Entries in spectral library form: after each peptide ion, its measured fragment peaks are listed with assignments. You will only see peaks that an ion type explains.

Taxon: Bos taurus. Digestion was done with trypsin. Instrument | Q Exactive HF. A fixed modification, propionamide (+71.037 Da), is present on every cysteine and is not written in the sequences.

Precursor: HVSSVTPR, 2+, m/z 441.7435
70.066; 10 (imm(P))
72.081; 7 (imm(V))
110.072; 90 (imm(H))
112.087; 3 (imm(R-NH3))
158.091; 3 (y1-NH3)
173.128; 3 (VT-CO internal)
175.119; 17 (y1)
201.124; 2 (VT internal)
209.140; 100 (a2)
237.135; 65 (b2)
255.146; 10 (y2-NH3)
272.169; 2 (y2)
324.162; 3 (b3)
432.736; 6 (precursor-H2O++)
559.314; 6 (y5)
628.332; 4 (y6-H2O)
646.350; 82 (y6)
745.420; 21 (y7)
Est. probability: 0.95

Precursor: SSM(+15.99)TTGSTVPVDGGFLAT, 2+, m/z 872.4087
120.066; 7 (y1)
120.081; 55 (imm(F))
173.092; 15 (y2-H2O)
191.103; 12 (y2)
230.077; 3 (DGG internal)
262.119; 9 (GGF internal)
286.174; 9 (y3-H2O)
304.095; 5 (b3-H2O)
304.187; 5 (y3)
312.155; 39 (PVD internal)
322.107; 5 (b3)
375.202; 11 (GGFL internal)
377.146; 16 (DGGF internal)
405.142; 8 (b4-H2O)
423.153; 8 (b4)
426.198; 15 (PVDGG internal)
506.192; 19 (b5-H2O)
524.205; 7 (b5)
547.280; 6 (y6-H2O)
563.212; 18 (b6-H2O)
573.267; 46 (PVDGGF internal)
581.222; 9 (b6)
650.244; 7 (b7-H2O)
680.321; 4 (y7)
751.293; 11 (b8-H2O)
769.318; 6 (b8)
850.359; 42 (b9-H2O)
858.433; 20 (y9-H2O)
868.367; 16 (b9)
876.444; 100 (y9)
1275.557; 8 (b14-H2O)
1293.551; 10 (b14)
1422.608; 4 (b15-H2O)
1440.622; 6 (b15)
Est. probability: 0.99

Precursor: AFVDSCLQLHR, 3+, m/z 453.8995
101.071; 8 (imm(Q))
112.087; 6 (imm(R-NH3))
120.081; 100 (imm(F))
175.119; 44 (y1)
187.107; 12 (VD-CO internal)
191.118; 84 (a2)
215.101; 7 (VD internal)
219.112; 29 (b2)
312.178; 15 (y2)
420.731; 9 (y6++)
425.260; 18 (y3)
464.244; 13 (y7++)
521.762; 33 (y8++)
553.319; 19 (y4)
571.285; 13 (y9++)
666.404; 22 (y5)
840.442; 12 (y6)
927.491; 15 (y7)
1042.506; 13 (y8)
Est. probability: 0.99